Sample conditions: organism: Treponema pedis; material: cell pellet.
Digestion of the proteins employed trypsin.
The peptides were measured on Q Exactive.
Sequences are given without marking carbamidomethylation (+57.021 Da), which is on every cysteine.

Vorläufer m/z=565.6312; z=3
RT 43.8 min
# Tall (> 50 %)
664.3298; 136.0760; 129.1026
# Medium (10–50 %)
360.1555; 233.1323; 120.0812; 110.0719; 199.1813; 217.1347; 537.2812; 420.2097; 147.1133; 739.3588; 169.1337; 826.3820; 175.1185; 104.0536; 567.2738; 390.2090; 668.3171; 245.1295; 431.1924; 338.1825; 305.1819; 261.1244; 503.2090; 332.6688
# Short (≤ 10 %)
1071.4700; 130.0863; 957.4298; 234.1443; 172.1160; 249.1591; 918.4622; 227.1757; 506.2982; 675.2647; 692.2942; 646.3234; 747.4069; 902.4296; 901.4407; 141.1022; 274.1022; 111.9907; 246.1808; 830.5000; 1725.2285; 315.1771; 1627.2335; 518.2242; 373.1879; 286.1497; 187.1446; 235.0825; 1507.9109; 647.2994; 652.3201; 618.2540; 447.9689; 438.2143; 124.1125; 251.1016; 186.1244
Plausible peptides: {"LLKDYNNGLPFDASK": "99%"}
Elemental formula: C77H119N19O24
Mass error: +2.5 ppm
Source protein: Amino acid carrier (TPE_1876, S5ZVM0)
Protein positions: 455-469
Observed mass: 1693.872 Da
Fragment ions: immonium F at 120.08, y1-H2O at 129.10, y1-NH3 at 130.09, immonium Y at 136.08, y1 at 147.11, b3-H2O++ at 169.13, a2 at 199.18, int. PF-CO at 217.13, b2 at 227.18, y2 at 234.14, int. PF at 245.13, int. DAS at 274.10, y3 at 305.18, y6++ at 332.67, int. PFD at 360.16, y4 at 420.21, int. PFDA at 431.19, int. PFDAS at 518.22, y5 at 567.27, y6-H2O at 646.32, y6-NH3 at 647.30, y6 at 664.33, b6 at 747.41, b8-NH3 at 901.44, b8 at 918.46
Apparently also in the isolation window: M[Oxidation]IINHNMSAM[Oxidation]FAQR, charge 3, m/z 565.93; its peaks: y1 at 175.12, b2 at 261.12, y5 at 668.32, b6 at 739.36, y7 at 826.38, b8 at 957.43, y9 at 1071.47